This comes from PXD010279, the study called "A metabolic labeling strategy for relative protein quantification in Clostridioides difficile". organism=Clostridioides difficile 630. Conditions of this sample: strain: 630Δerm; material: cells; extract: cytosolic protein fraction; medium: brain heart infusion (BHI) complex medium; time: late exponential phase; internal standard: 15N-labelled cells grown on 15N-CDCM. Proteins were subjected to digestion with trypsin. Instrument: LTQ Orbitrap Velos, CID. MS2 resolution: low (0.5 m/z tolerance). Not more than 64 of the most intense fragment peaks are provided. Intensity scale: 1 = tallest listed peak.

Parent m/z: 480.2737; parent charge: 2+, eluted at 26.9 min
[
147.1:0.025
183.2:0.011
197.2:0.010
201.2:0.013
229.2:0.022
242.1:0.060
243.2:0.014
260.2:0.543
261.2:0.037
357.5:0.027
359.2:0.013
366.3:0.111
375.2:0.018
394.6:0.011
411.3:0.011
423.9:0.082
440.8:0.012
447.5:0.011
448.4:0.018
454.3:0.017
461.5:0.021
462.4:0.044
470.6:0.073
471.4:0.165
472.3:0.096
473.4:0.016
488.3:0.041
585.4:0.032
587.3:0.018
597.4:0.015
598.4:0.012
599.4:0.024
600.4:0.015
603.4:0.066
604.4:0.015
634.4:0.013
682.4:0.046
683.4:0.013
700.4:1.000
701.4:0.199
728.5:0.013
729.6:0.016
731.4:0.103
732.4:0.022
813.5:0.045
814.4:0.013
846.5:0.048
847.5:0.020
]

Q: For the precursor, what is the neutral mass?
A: The neutral mass is 958.533 Da, from (m/z − 1.00728) × 2.

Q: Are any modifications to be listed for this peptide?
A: No.

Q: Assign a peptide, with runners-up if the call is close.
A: IDKDIDIK
How sure: firm, 99%

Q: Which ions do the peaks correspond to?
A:
* 147.1 = y1+
* 229.2 = b2+
* 242.1 = y2-H2O+
* 260.2 = y2+
* 366.3 = y6++
* 423.9 = y7++
* 471.4 = precursor-H2O++
* 488.3 = y4+
* 603.4 = y5+
* 604.4 = y5+ iso1
* 682.4 = b6-H2O+
* 700.4 = b6+
* 701.4 = b6+ iso1
* 731.4 = y6+
* 732.4 = y6+ iso1
* 813.5 = b7+
* 814.4 = b7+ iso1
* 846.5 = y7+
* 847.5 = y7+ iso1

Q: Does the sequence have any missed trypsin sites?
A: 1 in total, after K3.

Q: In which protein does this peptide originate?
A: Alanine racemase (alr2, Q180W0), residues 322 to 329.